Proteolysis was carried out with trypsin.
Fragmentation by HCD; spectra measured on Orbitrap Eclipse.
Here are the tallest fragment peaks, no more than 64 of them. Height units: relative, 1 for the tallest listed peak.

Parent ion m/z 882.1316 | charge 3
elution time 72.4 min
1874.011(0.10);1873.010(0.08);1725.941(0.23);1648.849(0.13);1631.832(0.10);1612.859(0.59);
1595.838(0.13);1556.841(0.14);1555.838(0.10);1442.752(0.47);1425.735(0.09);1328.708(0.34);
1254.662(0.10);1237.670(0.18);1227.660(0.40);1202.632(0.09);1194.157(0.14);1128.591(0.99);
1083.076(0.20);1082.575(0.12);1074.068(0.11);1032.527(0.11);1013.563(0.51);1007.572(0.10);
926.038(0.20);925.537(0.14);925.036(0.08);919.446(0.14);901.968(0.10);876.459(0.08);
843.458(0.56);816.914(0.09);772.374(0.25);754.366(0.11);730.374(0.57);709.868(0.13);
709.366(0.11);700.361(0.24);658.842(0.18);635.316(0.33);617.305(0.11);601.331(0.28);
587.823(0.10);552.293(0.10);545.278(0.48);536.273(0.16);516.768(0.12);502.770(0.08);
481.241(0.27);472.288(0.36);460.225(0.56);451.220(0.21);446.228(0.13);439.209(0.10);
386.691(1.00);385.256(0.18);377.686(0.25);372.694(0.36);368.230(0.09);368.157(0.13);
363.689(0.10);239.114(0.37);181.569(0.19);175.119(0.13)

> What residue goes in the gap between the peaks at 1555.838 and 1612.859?
That is a gap of 57.021, so it matches glycine (G) (residue mass 57.021).

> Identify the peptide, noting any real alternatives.
HTELPGHFIGLNTVDK[Acetyl]LEESPLR [99%]

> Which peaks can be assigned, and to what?
175.119	y1+
385.256	y3+
472.288	y4+
601.331	y5+
730.374	y6+
843.458	y7+
1013.563	y8+
1128.591	y9+
1227.660	y10+
1328.708	y11+
1442.752	y12+
1555.838	y13+
1612.859	y14+
1725.941	y15+
1873.010	y16+
1082.575	y19++
239.114	b2+
368.157	b3+
481.241	b4+
635.316	b6+
772.374	b7+
386.691	b7++
919.446	b8+
460.225	b8++
1032.527	b9+
516.768	b9++
545.278	b10++
1202.632	b11+
658.842	b12++
709.366	b13++
1631.832	b15+
368.230	y3-NH3+
1425.735	y12-NH3+
1595.838	y14-NH3+
1074.068	y19-NH3++
617.305	b6-H2O+
754.366	b7-H2O+
377.686	b7-H2O++
451.220	b8-H2O++
536.273	b10-H2O++
700.361	b13-H2O++
876.459	p-NH3+++
439.209	internal-PGHF
552.293	internal-PGHFI
709.868	b13++ isotope
1083.076	y19++ isotope
1556.841	y13+ isotope
1874.011	y16+ isotope

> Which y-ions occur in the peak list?
y1, y3, y4, y5, y6, y7, y8, y9, y10, y11, y12, y13, y14, y15, y16 and y19.

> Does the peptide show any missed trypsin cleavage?
None were missed.

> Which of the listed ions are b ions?
b2, b3, b4, b6, b7, b8, b9, b10, b11, b12, b13 and b15.

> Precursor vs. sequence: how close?
Calculation gives m/z 882.1292, hence an error of +2.8 ppm.